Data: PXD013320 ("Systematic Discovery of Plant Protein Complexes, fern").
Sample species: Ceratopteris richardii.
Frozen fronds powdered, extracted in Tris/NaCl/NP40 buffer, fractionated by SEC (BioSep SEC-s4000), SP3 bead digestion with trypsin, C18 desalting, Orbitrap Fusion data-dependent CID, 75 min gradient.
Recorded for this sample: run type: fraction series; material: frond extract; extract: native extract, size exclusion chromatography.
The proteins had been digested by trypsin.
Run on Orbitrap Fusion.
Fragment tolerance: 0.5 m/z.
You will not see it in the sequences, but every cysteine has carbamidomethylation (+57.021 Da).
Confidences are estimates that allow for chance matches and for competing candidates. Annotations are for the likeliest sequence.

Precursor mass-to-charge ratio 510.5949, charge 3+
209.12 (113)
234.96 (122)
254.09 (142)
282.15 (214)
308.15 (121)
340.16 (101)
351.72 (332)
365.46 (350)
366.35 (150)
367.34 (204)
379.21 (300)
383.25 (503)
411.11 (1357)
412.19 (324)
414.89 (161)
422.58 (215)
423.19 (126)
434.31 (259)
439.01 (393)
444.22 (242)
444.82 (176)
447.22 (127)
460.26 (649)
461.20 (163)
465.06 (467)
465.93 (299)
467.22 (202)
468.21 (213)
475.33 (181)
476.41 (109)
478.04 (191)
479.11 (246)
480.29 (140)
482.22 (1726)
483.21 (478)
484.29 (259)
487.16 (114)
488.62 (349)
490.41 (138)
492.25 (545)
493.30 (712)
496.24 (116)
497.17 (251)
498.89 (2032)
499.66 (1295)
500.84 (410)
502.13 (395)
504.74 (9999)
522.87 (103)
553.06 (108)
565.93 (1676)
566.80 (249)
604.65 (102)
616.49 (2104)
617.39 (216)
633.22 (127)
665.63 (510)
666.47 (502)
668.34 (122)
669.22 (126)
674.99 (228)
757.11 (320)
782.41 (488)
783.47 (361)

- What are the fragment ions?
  {"y4": 468.21, "y7 +NTV": 782.41, "y8^2 +H": 460.26, "y10^2 +NP": 565.93, "y11^2 +T": 616.49, "y11^3": 411.11, "b9^2": 482.22, "b3-NH3": 282.15, "precursor-H2O^3": 504.74}

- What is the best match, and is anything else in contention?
  - QAVTNPHNTVYGTK	very high